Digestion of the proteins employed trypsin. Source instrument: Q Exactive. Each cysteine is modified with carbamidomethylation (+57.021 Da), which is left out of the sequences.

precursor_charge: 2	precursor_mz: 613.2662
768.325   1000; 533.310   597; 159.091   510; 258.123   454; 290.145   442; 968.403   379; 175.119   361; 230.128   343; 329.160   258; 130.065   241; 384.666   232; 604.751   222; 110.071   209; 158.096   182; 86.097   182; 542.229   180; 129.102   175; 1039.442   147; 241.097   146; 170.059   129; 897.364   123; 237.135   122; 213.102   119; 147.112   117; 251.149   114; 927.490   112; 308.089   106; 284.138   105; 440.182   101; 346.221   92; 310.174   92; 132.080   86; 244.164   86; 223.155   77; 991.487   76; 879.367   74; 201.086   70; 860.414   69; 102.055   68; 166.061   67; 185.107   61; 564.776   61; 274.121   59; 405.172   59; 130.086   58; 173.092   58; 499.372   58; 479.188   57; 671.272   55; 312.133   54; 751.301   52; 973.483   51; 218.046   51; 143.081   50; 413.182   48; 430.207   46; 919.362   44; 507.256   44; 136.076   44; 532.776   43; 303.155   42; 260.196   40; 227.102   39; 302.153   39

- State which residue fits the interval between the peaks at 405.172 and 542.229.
  It works out to 137.057, which fits histidine (H) (residue mass 137.059).

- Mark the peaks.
  175.119 is y1 +R, 290.145 is y2 +D, 405.172 is y3 +D, 542.229 is y4 +H, 671.272 is y5 +E, 768.325 is y6 +P, 384.666 is y6^2, 897.364 is y7 +E, 968.403 is y8 +A, 1039.442 is y9 +A, 258.123 is b2 +WA, 329.160 is b3 +A, 751.301 is y6-NH3, 440.182 is y7-H2O^2, 230.128 is a2, 604.751 is parent-NH3^2, 143.081 is internal AA, 173.092 is internal AE-CO, 201.086 is internal AE, 227.102 is internal EP, 479.188 is internal PEHD, 102.055 is Imm-E, 110.071 is Imm-H, 159.091 is Imm-W

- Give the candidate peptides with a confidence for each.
  WAAEPEHDDR
Match probability: 99%

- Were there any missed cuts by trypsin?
  Missed sites: 0.

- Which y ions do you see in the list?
  y1, y2, y3, y4, y5, y6, y7, y8 and y9.